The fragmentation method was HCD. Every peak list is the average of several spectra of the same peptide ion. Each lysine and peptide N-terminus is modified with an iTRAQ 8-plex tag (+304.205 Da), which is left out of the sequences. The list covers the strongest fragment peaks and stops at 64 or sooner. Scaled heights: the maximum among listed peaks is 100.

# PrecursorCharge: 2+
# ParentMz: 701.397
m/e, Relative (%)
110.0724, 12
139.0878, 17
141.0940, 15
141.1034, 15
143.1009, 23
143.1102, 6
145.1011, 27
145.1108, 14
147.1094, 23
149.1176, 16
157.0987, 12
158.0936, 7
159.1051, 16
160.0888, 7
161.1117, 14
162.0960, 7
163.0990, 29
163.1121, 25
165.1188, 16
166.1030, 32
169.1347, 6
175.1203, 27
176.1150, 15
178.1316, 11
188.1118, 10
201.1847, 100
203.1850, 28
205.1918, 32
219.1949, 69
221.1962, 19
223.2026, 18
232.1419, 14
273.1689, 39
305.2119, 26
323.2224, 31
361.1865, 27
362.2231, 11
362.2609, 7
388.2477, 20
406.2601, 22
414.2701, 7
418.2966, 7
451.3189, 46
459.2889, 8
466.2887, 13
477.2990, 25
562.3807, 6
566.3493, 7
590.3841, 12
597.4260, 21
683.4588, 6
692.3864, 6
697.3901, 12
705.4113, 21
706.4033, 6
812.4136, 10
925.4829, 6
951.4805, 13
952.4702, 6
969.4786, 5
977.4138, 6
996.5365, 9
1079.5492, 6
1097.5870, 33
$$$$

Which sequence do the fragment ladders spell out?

In neutral form, the 2+ precursor at m/z 701.397 has a mass of 1400.779 Da.

The y series goes from the C-terminus, and its starting value is water plus a proton (19.018):
y1 451.3189: +432.3011 = K(+304.21)
y2 566.3493: +115.0304 = D
y3 697.3901: +131.0408 = M
y4 812.4136: +115.0235 = D
y6 996.5365: +184.1229 = a gap that could be A + L/I
Interval from the last y ion to the full peptide (MH+): 405.25 = T with the terminal +304.21

The b series is read from the N-terminus and starts from a proton (1.007):
b1 406.2601: +405.2528 = T with the terminal +304.21
b2 477.2990: +71.0389 = A
b3 590.3841: +113.0851 = L/I
b4 705.4113: +115.0272 = D
b6 951.4805: +246.0692 = a gap that could be D + M
From the end of the b ladder to the whole peptide (MH+, less water): 432.30 = K(+304.21)

It matches TAIDMDK, which is 1400.779 Da by calculation. The steps do not tell L from I, so the letters chosen there are not shown by the ladders.

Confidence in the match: high
Annotation:
305.2119: tag ion
406.2601: b1
451.3189: y1
459.2889: b2-H2O
477.2990: b2
566.3493: y2
590.3841: b3
692.3864: precursor-H2O 2+
697.3901: y3
705.4113: b4
706.4033: b4 isotope
812.4136: y4
951.4805: b6
952.4702: b6 isotope
996.5365: y6